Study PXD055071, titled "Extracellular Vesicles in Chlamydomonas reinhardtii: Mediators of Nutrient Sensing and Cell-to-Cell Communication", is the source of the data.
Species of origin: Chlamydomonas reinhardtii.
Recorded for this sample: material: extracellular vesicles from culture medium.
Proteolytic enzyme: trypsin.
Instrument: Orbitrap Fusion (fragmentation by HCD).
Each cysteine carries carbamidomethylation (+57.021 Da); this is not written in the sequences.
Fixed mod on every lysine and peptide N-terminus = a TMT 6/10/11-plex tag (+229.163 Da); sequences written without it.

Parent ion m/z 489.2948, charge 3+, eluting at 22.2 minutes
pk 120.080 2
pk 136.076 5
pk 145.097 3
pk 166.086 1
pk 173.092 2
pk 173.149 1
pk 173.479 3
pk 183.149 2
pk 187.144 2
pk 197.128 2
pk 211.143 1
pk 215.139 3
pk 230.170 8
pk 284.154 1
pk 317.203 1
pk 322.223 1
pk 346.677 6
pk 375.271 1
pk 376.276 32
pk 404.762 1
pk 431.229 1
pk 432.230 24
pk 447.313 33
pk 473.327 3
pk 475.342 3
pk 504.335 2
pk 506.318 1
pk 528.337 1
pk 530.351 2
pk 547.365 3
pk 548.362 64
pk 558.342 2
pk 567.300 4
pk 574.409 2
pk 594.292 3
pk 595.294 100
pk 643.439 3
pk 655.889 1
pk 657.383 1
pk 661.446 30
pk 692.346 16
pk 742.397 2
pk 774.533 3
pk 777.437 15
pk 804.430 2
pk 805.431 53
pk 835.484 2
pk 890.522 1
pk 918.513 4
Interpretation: SDYPIITAK, 99%
PTMs: only the fixed ones | Precursor error: +2.2 ppm | Bonds covered: 8 of 8 | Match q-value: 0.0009 | Neutral mass: 1464.863 Da | Order not fixed by the main ion series: none
Matched peaks:
- 376.276: y1
- 447.313: y2
- 548.362: y3
- 661.446: y4
- 774.533: y5
- 317.203: b1
- 432.230: b2
- 595.294: b3
- 692.346: b4
- 805.431: b5
- 918.513: b6
- 530.351: y3-H2O
- 643.439: y4-H2O
- 322.223: y4-H2O(2+)
- 567.300: a3
- 777.437: a5
- 890.522: a6
- 145.097: int TA-CO
- 173.092: int TA
- 183.149: int PI-CO
- 187.144: int IT-CO
- 197.128: int IT-H2O
- 211.143: int PI
- 215.139: int IT
- 136.076: Imm-Y
- 230.170: cleaved tag